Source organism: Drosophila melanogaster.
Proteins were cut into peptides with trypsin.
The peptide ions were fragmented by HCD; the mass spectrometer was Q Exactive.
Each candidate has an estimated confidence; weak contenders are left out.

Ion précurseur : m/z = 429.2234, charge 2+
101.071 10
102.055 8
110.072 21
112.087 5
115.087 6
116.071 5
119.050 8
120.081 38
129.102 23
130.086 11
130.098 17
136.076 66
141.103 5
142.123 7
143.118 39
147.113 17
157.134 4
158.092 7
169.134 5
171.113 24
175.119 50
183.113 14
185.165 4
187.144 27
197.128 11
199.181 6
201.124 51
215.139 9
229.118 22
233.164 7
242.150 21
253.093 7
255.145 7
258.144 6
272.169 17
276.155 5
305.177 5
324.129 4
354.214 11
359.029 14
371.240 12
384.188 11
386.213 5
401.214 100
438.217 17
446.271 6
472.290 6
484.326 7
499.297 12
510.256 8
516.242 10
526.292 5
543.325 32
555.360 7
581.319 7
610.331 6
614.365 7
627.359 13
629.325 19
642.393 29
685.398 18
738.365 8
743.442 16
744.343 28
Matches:
#1 IDIDPER | 0.99
Modified residues: none | Share of listed intensity explained: 28% | Backbone bonds with an ion: 4 of 6 | Precursor neutral mass: 856.432 Da | Order not shown by the fragments: I1-D2, P5-E6
Annotated peaks:
175.119  y_1
401.214  y_3
516.242  y_4
629.325  y_5
229.118  b_2
158.092  y_1-NH3
384.188  y_3-NH3
201.124  a_2
102.055  Imm-E
112.087  Imm-R-NH3